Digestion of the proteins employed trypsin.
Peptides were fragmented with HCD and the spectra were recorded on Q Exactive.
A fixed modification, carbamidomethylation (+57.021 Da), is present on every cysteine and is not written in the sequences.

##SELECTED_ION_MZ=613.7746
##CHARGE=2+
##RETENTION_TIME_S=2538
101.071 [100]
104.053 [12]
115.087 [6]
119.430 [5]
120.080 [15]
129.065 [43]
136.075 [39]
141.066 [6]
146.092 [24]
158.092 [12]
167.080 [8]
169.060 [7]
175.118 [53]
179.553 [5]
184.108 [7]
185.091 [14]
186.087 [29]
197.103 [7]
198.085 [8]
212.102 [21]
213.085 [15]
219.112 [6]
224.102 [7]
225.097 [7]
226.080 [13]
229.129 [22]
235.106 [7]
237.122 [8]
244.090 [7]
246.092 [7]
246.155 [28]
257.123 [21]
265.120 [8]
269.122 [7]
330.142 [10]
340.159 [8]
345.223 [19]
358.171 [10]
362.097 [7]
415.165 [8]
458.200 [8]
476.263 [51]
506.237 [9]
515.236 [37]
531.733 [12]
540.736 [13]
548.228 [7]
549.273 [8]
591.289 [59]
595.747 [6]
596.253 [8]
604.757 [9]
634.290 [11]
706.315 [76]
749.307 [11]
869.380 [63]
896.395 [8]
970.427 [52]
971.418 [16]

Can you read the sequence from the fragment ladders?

Precursor m/z = 613.7746, charge = 2+, neutral mass = 1225.535 Da.

y fragments, read from the C-terminus, starting with one water and one proton (19.018):
y1 175.118: +156.100 = R
y2 246.155: +71.037 = A
y3 345.223: +99.068 = V
y4 476.263: +131.040 = M
y5 591.289: +115.026 = D
y6 706.315: +115.026 = D
y7 869.380: +163.065 = Y
y8 970.427: +101.047 = T
Subtracting the last y ion from MH+: 256.11 = maybe Q + Q

From a start of one proton (1.007), the b ions read from the N-terminal end:
b ion 129.065: +128.058 = maybe Q, or A + G; order not shown
b ion 257.123: +128.058 = Q
b ion 358.171: +101.048 = T

Putting the steps together: [gap 128.058]QTYDDMVAR. This is not a full sequence.

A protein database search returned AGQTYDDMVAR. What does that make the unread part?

128.058: AG, 128.059 by calculation
The whole peptide comes to 1225.540 Da, against 1225.535 measured.

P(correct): 0.99
Explained peaks:
a(2): 101.071
immonium M: 104.053
b(2): 129.065
immonium Y: 136.075
y(1)-NH3: 158.092
y(1): 175.118
internal GQ: 186.087
a(3): 229.129
y(2): 246.155
b(3): 257.123
b(4)-H2O: 340.159
y(3): 345.223
b(4): 358.171
internal DDM: 362.097
y(4): 476.263
y(9)-H2O^2: 540.736
y(5): 591.289
y(6): 706.315
y(7): 869.380
y(8): 970.427